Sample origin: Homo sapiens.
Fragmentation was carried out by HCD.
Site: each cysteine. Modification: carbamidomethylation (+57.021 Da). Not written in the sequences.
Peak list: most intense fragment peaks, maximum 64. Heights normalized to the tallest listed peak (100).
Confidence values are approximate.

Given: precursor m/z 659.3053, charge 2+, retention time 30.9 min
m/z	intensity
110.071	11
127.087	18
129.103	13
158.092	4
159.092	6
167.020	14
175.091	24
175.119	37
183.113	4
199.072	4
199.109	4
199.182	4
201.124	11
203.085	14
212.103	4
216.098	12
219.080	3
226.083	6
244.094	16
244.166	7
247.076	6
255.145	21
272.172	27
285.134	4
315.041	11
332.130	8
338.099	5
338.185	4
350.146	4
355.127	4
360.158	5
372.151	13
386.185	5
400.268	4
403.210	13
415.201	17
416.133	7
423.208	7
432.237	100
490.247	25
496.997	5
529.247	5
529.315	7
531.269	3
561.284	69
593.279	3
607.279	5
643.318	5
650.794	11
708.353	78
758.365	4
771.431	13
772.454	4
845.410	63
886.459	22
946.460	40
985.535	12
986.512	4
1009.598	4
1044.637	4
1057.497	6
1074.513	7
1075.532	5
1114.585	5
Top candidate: NEQTHFASMPR
Certainty: very high
PTMs: none | Molecular formula: C55H84N18O18S | Calculated monoisotopic mass: 1316.5932 Da | Precursor mass error: +2.2 ppm | Bonds covered: 9 of 10 | Organism: Homo sapiens | Measured neutral mass: 1316.596 Da | Residues whose order the peaks leave open: N1-E2
Labelled peaks: 110.071 [immonium H], 158.092 [y1-NH3], 175.119 [y1], 216.098 [a2], 219.080 [internal SM], 226.083 [b2-H2O], 244.094 [b2], 255.145 [y2-NH3], 272.172 [y2], 285.134 [internal HF], 355.127 [b3-NH3], 372.151 [b3], 386.185 [y3-NH3], 403.210 [y3], 423.208 [y7++], 490.247 [y4], 529.247 [y9-NH3++], 561.284 [y5], 593.279 [y10-H2O++], 650.794 [p-NH3++], 708.353 [y6], 845.410 [y7], 946.460 [y8], 1057.497 [y9-NH3], 1074.513 [y9]